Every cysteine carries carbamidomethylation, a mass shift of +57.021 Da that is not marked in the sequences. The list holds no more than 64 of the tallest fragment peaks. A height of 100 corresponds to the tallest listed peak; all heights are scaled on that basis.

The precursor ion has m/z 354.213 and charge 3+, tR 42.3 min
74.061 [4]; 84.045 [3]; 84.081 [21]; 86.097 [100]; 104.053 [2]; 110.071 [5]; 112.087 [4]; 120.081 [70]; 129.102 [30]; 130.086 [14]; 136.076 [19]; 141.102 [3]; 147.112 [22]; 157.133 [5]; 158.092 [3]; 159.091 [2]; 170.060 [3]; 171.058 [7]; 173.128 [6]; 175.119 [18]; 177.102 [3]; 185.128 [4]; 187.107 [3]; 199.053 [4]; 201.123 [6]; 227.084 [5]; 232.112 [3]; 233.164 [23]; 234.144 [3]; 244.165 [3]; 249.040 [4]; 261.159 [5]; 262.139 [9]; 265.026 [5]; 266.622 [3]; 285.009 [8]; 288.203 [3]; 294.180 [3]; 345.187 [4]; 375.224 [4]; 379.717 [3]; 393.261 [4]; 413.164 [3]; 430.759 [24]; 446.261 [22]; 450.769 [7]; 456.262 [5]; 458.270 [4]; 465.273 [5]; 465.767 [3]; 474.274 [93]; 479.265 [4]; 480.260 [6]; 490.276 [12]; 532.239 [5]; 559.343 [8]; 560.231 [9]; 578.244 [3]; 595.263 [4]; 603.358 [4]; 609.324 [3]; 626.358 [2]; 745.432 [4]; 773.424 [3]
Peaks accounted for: 175.119 = y_1 +R, 490.276 = y_4 +PAF, 603.358 = y_5 +L, 430.759 = y_7++ +TR, 474.274 = y_8++ +S, 201.123 = b_2 +LS, 458.270 = b_4 +TR, 158.092 = y_1-NH3, 465.273 = y_8-H2O++, 173.128 = a_2, 345.187 = internal-STR, 74.061 = imm T, 86.097 = imm L/I, 112.087 = imm R-NH3, 120.081 = imm F
Best candidate: LSTRLPAFR [0.99]
Mods: none; Formula: C48H81N15O12; Calculated mass: 1059.6189 Da; Cleavages seen: 5 of 8; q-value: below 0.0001; Precursor neutral mass: 1059.617 Da; Residues whose order the peaks leave open: T3-R4, P6-F8

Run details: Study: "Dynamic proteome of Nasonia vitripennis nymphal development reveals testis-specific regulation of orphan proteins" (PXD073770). The sample material stems from Nasonia vitripennis. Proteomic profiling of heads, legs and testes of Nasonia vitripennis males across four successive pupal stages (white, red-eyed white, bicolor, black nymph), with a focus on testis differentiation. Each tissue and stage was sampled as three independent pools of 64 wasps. Proteins were digested with trypsin. Mass spectrometer: Q Exactive HF.